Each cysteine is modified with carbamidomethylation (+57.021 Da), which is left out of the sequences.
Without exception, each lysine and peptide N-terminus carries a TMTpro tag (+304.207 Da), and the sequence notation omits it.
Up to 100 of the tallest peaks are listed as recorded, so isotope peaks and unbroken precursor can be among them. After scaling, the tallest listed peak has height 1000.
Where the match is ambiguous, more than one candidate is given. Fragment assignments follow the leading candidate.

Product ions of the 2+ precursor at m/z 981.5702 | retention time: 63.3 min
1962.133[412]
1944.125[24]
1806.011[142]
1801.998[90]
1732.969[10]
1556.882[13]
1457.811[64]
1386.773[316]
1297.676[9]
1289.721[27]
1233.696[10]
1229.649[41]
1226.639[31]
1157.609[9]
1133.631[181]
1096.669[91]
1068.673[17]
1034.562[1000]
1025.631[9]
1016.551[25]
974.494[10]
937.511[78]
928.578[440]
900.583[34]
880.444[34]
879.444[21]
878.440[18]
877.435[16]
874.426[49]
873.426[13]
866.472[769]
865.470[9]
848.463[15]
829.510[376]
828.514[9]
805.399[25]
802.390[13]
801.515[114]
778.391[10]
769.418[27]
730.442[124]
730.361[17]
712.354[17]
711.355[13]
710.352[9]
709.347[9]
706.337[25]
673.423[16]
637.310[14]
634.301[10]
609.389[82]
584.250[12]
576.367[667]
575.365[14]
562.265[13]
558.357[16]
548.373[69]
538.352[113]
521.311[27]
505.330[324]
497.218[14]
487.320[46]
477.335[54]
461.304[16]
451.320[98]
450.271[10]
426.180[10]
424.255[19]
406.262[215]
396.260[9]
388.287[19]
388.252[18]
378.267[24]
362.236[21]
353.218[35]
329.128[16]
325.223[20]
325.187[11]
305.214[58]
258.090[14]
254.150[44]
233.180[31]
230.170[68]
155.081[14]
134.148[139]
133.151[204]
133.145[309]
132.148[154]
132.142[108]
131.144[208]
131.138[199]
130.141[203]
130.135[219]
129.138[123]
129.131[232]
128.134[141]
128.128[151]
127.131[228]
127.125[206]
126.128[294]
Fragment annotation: 451.320: y1+ | 538.352: y2+ | 609.389: y3+ | 769.418: y4+ | 866.472: y5+ | 937.511: y6+ | 1034.562: y7+ | 1133.631: y8+ | 1289.721: y10+ | 1386.773: y11+ | 1457.811: y12+ | 1556.882: y13+ | 406.262: b1+ | 505.330: b2+ | 576.367: b3+ | 673.423: b4+ | 730.442: b5+ | 829.510: b6+ | 928.578: b7+ | 1025.631: b8+ | 1096.669: b9+ | 848.463: y5-H2O+ | 1016.551: y7-H2O+ | 487.320: b2-H2O+ | 558.357: b3-H2O+ | 378.267: a1+ | 477.335: a2+ | 548.373: a3+ | 801.515: a6+ | 900.583: a7+ | 1068.673: a9+ | 1962.133: precursor+ | 155.081: internal PG | 254.150: internal PGV | 258.090: internal PC | 325.187: internal VAPG | 329.128: internal APC | 353.218: internal PGVV | 426.180: internal PAPC | 450.271: internal PGVVP | 497.218: internal PAPCA | 521.311: internal PGVVPA | 584.250: internal PAPCAS | 305.214: intact tag | 126.128: reporter | 127.125: reporter | 127.131: reporter | 128.128: reporter | 128.134: reporter | 129.131: reporter | 129.138: reporter | 130.135: reporter | 130.141: reporter | 131.138: reporter | 131.144: reporter | 132.142: reporter | 132.148: reporter | 133.145: reporter | 133.151: reporter | 134.148: reporter
Call: TVAPGVVPAPCASK - confident, 99%
Mods: only the fixed ones
Formula: C75[13C]14H150N18[15N]4O24S
Monoisotopic mass: 1961.1265 Da
Intensity explained: 91%
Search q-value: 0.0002
Stretches of unproven order: none

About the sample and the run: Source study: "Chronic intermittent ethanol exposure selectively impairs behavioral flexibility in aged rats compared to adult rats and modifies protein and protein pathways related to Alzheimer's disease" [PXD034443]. The origin of the sample is Rattus norvegicus. Experimental condition: material: hippocampus; time: young adult (8 weeks old at start); tmt mix: ethanol gavage and water gavage rats; fraction: 10. Digestion: trypsin. Run on Q Exactive HF.